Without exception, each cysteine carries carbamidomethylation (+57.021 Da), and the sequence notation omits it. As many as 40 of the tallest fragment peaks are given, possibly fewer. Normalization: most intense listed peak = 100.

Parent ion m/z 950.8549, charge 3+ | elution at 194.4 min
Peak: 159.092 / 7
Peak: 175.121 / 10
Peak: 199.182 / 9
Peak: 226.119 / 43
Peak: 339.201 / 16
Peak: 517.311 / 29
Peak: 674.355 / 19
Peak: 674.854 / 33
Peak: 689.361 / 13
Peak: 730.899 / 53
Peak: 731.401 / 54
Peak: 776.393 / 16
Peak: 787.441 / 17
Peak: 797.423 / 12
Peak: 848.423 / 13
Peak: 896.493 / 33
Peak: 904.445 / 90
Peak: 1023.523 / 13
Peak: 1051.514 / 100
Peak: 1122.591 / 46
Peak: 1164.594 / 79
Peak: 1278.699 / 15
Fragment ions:
y(1)	175.12
y(4)	517.31
y(6)	689.36
y(7)	776.39
y(9)	904.45
y(10)	1051.51
y(11)	1164.59
b(7)	797.42
b(8)	896.49
b(10)	1122.59
b(12)++	674.36
b(13)++	730.90
b(14)++	787.44
internal PQ	226.12
internal PQI	339.20
b(13)++ 13C	731.40
Proposed peptides:
1) VGLQQDRVPEPQILIIFGASGDLTQR: 99%
Modified residues: none
Theoretical neutral mass: 2849.5399 Da
Mass error: +1.0 ppm
Intensity explained: 88%
Bonds covered: 13 of 25
Residues whose order the peaks leave open: V1-R7, P9-E10, P11-Q12, G18-A19, G21-D22, L23-Q25

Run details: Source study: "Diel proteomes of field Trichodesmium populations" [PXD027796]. The sample: organism: Trichodesmium; material: colonies of mixed morphology; setting: open ocean surface, subtropical Atlantic; extract: SDS protein extract, tryptic digest. Digestion was done with trypsin. Spectrometer: Q Exactive HF.